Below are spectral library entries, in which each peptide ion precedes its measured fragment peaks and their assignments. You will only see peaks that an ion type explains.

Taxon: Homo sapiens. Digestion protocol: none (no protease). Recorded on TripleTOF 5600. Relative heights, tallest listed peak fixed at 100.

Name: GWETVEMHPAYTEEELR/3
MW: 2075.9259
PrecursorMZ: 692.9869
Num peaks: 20
216.113 35 a2
244.108 45 b2
373.164 33 b3
686.972 45 p-H2O(3+)
752.856 54 y12(2+)
776.355 28 y6
852.921 28 y14(2+)
908.409 29 y15-H2O(2+)
917.433 57 y15(2+)
939.429 38 y7
1010.435 29 y16(2+)
1010.503 44 y8
1107.535 100 y9
1227.578 30 y10-NH3
1244.568 75 y10
1375.624 42 y11
1504.650 32 y12
1603.732 33 y13
1704.786 92 y14
1815.866 35 y15-H2O
Confidence: 0.99

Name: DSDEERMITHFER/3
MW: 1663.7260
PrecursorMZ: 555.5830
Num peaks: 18
110.069 59 imm(H)
120.080 35 imm(F)
175.069 29 a2
451.230 61 y3
588.287 57 y4
609.805 41 y9(2+)
689.338 85 y5
732.288 58 b6
775.360 43 y12(2+)
863.314 40 b7
948.396 17 a8
976.423 24 b8
1059.460 33 b9-H2O
1077.446 22 b9
1218.597 23 y9
1329.624 24 y10-H2O
1347.640 35 y10
1462.672 100 y11
Confidence: 0.99